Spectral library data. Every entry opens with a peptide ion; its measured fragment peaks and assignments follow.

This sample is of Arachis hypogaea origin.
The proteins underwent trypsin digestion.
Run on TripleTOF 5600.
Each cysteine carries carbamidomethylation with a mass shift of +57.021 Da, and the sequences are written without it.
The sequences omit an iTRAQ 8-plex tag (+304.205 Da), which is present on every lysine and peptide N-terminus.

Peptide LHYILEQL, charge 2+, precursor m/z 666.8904
110.071 35 imm(H)
136.074 77 imm(Y)
145.101 24
159.098 25
175.117 19
187.079 23
201.179 39
203.181 26
242.148 35 y2-H2O
243.130 36
249.158 23
258.111 19
259.096 28
305.207 32
347.184 30
376.251 19
418.291 92
418.315 37
420.229 28
451.317 67
533.337 23
555.335 32
555.350 33
555.355 39 b2
680.305 32
684.321 27
705.439 25
718.418 100 b3
793.363 26
831.503 34 b4
831.511 49
864.432 28
884.458 30
898.456 23
944.580 30 b5
944.619 30
989.580 19
1073.630 30 b6
1073.640 28
1201.694 33 b7
Assignment confidence: 99%

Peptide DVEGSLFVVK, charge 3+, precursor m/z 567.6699
136.074 13
143.101 19
145.099 12
147.107 10
153.107 8
163.105 9
175.115 8
201.180 41
203.185 12
205.188 11
211.147 8
219.191 39
223.199 10
259.095 9
305.205 16
420.233 26 b1
451.312 100 y1
451.333 29
519.304 21 b2
521.271 18
521.299 16
550.383 52 y2
564.401 14
598.390 26
620.365 16 a3
648.354 14 b3
649.454 11 y3
658.316 10
705.357 12 b4
774.382 15
774.403 25 b5-H2O
774.423 8
792.371 10
792.390 10 b5
792.419 25
796.534 8 y4
905.475 12
905.496 15 b6
905.526 10
1052.579 17
Assignment confidence: 99%

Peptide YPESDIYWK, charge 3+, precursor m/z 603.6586
110.070 8
130.064 8
136.074 53 imm(Y)
141.097 13
143.101 16
145.097 14
145.107 8
147.105 10
159.089 42 imm(W)
163.111 9
170.060 8
191.079 6
199.106 9
201.182 41
203.180 7
219.192 34
221.198 6
227.104 11 internal-PE
305.214 24 cleaved tag
322.152 7
362.228 6
411.151 10
429.159 21
440.281 18 a1
451.318 71 y1
468.276 100 b1
548.377 8
575.348 14
620.373 9 y2-NH3
637.399 54 y2
688.425 10
688.457 7
694.390 9
800.464 26 y3
896.412 31
896.440 58 b5
897.466 6
1009.496 9
1009.525 19 b6
1009.551 9
Assignment confidence: 98%

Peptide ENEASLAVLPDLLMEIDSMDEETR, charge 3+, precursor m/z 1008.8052
175.115 50
191.106 81
201.183 43
213.084 80
259.094 40
274.144 38
276.166 48 y2
326.175 76
371.205 35
397.243 45
425.244 31
451.315 38
534.253 44 y4
538.360 31
539.295 32
610.316 100
677.342 36 b3
756.447 38
817.399 66 b5-H2O
835.420 65 b5
867.348 57 y7
930.485 30 b6-H2O
948.488 67 b6
948.536 41
982.376 35 y8
1019.518 31
1019.522 91 b7
1019.567 42
1019.580 35
1041.586 39
1118.579 55
1118.616 66 b8
1197.660 42
1224.510 40 y10
1224.538 43
1231.650 37
1231.702 53 b9
1355.547 34 y11
1468.620 31 y12
1469.782 34
Assignment confidence: 99%